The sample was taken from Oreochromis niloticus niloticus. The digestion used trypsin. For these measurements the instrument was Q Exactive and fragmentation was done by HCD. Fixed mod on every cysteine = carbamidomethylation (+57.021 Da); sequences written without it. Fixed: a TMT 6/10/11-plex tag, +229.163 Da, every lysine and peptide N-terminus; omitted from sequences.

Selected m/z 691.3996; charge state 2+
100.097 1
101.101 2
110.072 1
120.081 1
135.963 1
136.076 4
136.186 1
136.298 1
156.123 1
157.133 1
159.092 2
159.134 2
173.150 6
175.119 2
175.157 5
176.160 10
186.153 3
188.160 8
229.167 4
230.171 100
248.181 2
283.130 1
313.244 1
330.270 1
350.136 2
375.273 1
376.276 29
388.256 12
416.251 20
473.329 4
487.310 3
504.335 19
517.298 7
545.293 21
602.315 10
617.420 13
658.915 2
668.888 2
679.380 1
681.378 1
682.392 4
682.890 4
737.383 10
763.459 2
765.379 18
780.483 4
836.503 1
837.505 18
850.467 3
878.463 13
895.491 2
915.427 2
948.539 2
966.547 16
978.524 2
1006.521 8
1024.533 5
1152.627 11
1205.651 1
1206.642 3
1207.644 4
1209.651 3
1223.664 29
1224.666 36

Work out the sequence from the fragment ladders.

The uncharged mass of the precursor at m/z 691.3996 (2+) is 1380.785 Da.

The y-ion series, read from the C-terminus, with a start of 19.018 (water plus a proton):
y1 376.276: +357.258 = K(+229.16)
y2 504.335: +128.059 = Q
y3 617.420: +113.085 = L/I
y4 780.483: +163.063 = Y
y5 837.505: +57.022 = G
y6 966.547: +129.042 = E
Last y ion to whole peptide (MH+): 415.24 = W with the terminal +229.16

For the b series, read from the N-terminus and start from a proton (1.007):
b1 416.251: +415.244 = W with the terminal +229.16
b2 545.293: +129.042 = E
b3 602.315: +57.022 = G
b4 765.379: +163.064 = Y
b5 878.463: +113.084 = L/I
b6 1006.521: +128.058 = Q
Last b -> MH+ - H2O (whole peptide): 357.26 = K(+229.16)

Matched peptide: WEGYLQK. Calculated mass: 1380.781 Da. Telling L from I takes more than these masses.

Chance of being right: 99%
Assignments: y1 at 376.28 | y2 at 504.34 | y3 at 617.42 | y4 at 780.48 | y5 at 837.51 | y6 at 966.55 | b1 at 416.25 | b2 at 545.29 | b3 at 602.32 | b4 at 765.38 | b5 at 878.46 | b6 at 1006.52 | y2-NH3 at 487.31 | y4-NH3 at 763.46 | y6-H2O at 948.54 | a1 at 388.26 | a2 at 517.30 | a4 at 737.38 | a5 at 850.47 | a6 at 978.52 | parent-H2O^2 at 682.39 | parent-NH3^2 at 682.89 | internal-EGY at 350.14 | immonium Y at 136.08 | immonium W at 159.09 | tag ion at 230.17